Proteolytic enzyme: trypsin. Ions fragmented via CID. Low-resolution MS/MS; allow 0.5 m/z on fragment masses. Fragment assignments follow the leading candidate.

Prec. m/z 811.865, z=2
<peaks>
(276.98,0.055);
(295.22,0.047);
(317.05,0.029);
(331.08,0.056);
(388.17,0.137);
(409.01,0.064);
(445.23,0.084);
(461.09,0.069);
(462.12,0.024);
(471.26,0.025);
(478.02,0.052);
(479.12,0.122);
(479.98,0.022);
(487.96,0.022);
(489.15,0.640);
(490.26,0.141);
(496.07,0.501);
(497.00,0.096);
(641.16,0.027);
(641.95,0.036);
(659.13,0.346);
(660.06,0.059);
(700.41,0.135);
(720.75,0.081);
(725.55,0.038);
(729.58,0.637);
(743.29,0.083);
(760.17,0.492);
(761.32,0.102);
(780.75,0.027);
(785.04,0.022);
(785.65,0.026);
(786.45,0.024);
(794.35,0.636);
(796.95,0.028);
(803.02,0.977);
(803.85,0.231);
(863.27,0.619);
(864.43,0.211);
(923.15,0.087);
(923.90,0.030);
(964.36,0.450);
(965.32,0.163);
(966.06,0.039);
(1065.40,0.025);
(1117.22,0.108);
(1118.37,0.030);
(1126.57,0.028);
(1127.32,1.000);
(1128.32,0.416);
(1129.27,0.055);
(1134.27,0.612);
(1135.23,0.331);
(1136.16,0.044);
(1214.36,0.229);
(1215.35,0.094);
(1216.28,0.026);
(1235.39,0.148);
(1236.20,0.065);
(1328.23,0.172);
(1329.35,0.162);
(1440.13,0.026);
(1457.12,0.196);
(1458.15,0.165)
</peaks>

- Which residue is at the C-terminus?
  M = methionine.

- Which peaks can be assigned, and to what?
  409.01 (y3 +NEM(ox)); 496.07 (y4 +S); 659.13 (y5 +Y); 760.17 (y6 +T); 923.15 (y7 +Y); 1134.27 (y9 +PN); 1235.39 (y10 +T); 317.05 (b1 +(tmt)-S); 388.17 (b2 +A); 489.15 (b3 +T); 700.41 (b5 +PN); 863.27 (b6 +Y); 964.36 (b7 +T); 1127.32 (b8 +Y); 1214.36 (b9 +S); 276.98 (y2-H2O); 478.02 (y4-H2O); 479.12 (y4-NH3); 641.16 (y5-H2O); 1117.22 (y9-NH3); 471.26 (b3-H2O); 461.09 (a3); 803.02 (prec-H2O++); 479.98 (y4-NH3 M+1); 490.26 (b3 M+1); 497.00 (y4 M+1); 660.06 (y5 M+1); 761.32 (y6 M+1); 864.43 (b6 M+1); 965.32 (b7 M+1); 1118.37 (y9-NH3 M+1); 1128.32 (b8 M+1); 1135.23 (y9 M+1); 1215.35 (b9 M+1); 1236.20 (y10 M+1)

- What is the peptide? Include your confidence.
  (tmt)-SATPNYTYSNEM(ox)
Conf.: 99%

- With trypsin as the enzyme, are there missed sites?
  No.

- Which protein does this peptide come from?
  Secretory carrier-associated membrane protein 5 (SCAMP5, Q8TAC9, Homo sapiens), residues 224 to 235; number of other genes with the same peptide: 1.